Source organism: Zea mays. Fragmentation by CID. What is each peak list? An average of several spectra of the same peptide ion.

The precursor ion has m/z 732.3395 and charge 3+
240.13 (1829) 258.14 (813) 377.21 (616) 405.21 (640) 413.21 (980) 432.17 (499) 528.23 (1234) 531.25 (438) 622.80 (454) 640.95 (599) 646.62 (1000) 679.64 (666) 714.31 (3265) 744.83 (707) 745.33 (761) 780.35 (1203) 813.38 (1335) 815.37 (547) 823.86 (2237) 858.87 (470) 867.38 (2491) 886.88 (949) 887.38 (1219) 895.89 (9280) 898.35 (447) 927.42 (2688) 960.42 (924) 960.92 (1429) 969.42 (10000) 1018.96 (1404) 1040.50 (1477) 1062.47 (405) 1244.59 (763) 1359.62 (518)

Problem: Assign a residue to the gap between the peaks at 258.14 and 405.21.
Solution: The peaks are 147.07 apart, matching phenylalanine (F) with residue mass 147.07.

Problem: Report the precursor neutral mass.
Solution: Taking the proton mass 1.00728 off the m/z and then multiplying by 3 gives 2193.997 Da.

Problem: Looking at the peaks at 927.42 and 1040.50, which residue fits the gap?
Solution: A residue mass of 113.08, that of leucine or isoleucine (L/I), matches the observed gap of 113.08.

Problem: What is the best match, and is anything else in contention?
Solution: ASVFGSSAEDGFLNVWDHEK - 0.99

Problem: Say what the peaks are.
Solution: 413.21 -> y_3; 528.23 -> y_4; 714.31 -> y_5; 813.38 -> y_6; 927.42 -> y_7; 1040.50 -> y_8; 1244.59 -> y_10; 622.80 -> y_10++; 1359.62 -> y_11; 744.83 -> y_12++; 780.35 -> y_13++; 823.86 -> y_14++; 867.38 -> y_15++; 895.89 -> y_16++; 969.42 -> y_17++; 646.62 -> y_17+++; 1018.96 -> y_18++; 679.64 -> y_18+++; 1062.47 -> y_19++; 258.14 -> b_3; 405.21 -> b_4; 960.42 -> b_18++; 858.87 -> y_15-NH3++; 886.88 -> y_16-H2O++; 887.38 -> y_16-NH3++; 960.92 -> y_17-NH3++; 240.13 -> b_3-H2O; 531.25 -> b_6-H2O; 377.21 -> a_4; 745.33 -> y_12++ M+1